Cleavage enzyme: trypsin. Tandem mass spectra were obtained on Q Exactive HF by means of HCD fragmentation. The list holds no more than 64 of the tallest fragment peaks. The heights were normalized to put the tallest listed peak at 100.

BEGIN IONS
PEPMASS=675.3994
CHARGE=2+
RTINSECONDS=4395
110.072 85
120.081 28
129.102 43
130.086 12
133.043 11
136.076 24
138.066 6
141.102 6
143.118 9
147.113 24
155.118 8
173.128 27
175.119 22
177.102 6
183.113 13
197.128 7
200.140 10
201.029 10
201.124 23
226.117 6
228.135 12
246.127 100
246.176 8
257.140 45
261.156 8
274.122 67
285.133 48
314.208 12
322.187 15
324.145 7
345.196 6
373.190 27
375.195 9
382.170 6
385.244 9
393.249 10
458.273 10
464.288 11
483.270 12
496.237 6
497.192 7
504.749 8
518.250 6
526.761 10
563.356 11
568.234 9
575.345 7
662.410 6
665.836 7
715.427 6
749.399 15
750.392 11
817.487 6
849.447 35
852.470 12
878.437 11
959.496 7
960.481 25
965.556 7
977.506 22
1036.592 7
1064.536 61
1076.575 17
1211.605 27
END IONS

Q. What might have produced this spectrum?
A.
* SIIALHNLINNK (confidence 99%)

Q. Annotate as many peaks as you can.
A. 110.072 -> imm. H, 129.102 -> y1-H2O+, 173.128 -> a2+, 147.113 -> y1+, 201.124 -> b2+, 322.187 -> internal-ALH, 183.113 -> b2-H2O+, 130.086 -> y1-NH3+, 852.470 -> y7+, 314.208 -> b3+, 375.195 -> y3+, 385.244 -> b4+, 261.156 -> y2+, 965.556 -> y8+, 1036.592 -> y9+, 575.345 -> y10++
Another precursor seems to contribute: C[Carbamidomethyl]LVQGGGDVAFVK (2+, m/z 675.35): 274.122 -> b2+, 373.190 -> b3+, 393.249 -> y3+, 464.288 -> y4+, 563.356 -> y5+, 849.447 -> y9+, 977.506 -> y10+, 1076.575 -> y11+